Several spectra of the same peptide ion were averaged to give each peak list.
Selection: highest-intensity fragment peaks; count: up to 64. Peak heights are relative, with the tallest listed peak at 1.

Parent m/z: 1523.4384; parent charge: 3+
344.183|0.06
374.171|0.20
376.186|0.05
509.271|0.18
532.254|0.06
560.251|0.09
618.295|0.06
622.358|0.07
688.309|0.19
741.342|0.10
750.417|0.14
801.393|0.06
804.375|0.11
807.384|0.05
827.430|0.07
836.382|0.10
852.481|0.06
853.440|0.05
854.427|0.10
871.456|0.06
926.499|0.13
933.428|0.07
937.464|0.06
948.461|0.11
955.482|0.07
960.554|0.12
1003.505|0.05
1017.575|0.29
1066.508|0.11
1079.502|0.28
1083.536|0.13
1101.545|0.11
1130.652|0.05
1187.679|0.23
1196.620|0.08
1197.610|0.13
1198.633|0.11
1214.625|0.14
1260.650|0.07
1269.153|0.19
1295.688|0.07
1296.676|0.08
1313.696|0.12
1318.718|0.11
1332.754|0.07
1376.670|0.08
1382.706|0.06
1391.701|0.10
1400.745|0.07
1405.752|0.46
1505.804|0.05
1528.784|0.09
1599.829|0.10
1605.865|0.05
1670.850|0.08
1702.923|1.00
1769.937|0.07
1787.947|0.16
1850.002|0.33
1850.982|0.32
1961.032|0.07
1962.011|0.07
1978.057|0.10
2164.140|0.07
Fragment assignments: 509.271 is y(4) | 622.358 is y(5) | 750.417 is y(7) | 960.554 is y(9) | 1017.575 is y(10) | 1130.652 is y(11) | 1187.679 is y(12) | 1318.718 is y(13) | 1405.752 is y(14) | 1605.865 is y(16) | 1702.923 is y(17) | 1850.002 is y(18) | 1978.057 is y(19) | 2164.140 is y(20) | 1269.153 is y(23)²⁺ | 1961.032 is y(19)-NH3 | 1260.650 is y(23)-NH3²⁺ | 1382.706 is y(25)-NH3²⁺ | 804.375 is b(7)-NH3 | 374.171 is PEF internal | 560.251 is PEFW internal | 688.309 is PEFWQ internal | 1850.982 is y(18) 13C | 1962.011 is y(19)-NH3 13C
Proposed peptides:
1. RQEVHGNGLSSYPHPKLMPEFWQFPTVSMGLGPIGAIYQAK [90%]
Modified residues: none
Chemical formula: C210H315N55O56S2
Theoretical neutral mass: 4567.2933 Da
Organism: Escherichia coli

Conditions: Species: Escherichia coli. Fragmentation mode: HCD.